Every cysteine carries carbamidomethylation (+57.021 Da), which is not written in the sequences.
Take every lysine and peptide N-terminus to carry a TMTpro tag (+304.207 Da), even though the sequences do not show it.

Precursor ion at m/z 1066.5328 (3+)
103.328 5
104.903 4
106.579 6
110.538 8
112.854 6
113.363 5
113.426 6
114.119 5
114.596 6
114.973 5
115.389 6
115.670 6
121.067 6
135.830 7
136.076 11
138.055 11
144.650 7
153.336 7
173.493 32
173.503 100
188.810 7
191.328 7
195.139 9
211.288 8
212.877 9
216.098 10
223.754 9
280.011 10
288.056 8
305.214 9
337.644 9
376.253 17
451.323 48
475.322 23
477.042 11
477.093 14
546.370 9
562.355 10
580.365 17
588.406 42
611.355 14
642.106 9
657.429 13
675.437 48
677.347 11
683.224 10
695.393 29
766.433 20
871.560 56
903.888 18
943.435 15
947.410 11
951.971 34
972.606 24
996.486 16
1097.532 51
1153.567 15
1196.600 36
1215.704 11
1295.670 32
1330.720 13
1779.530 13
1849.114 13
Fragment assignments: y1 451.323; y2 580.365; y3 695.393; y4 766.433; y6 996.486; y7 1097.532; y8 1196.600; y9 1295.670; b1 376.253; b2 475.322; b3 588.406; b4 675.437; b6 871.560; b7 972.606; b9 1215.704; b10 1330.720; y2-H2O 562.355; b4-H2O 657.429; internal TN 216.098; whole tag 305.214
ID: AVLSPVTNEDEDDNVVVTDDADEK [99%]
Chemical formula: C122[13C]14H219N29[15N]4O54 | Calculated mass: 3196.5756 Da | Mass error: +0.3 ppm | Bond coverage: 16 of 23 | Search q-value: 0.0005 | Protein: Myb-binding protein 1A (Mybbp1a, Q7TPV4) | Location: 689-712 | Species: Mus musculus | Observed mass: 3196.577 Da | Specificity: one end was not made by the enzyme

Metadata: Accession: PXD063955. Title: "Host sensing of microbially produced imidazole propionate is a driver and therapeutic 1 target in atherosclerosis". The biological source of the sample is Mus musculus. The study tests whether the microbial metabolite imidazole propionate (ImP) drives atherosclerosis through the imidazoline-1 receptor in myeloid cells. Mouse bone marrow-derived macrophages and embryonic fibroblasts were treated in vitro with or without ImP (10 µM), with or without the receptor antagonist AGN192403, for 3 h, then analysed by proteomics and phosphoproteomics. Digestion: trypsin. Instrument = Orbitrap Fusion; fragmentation = HCD.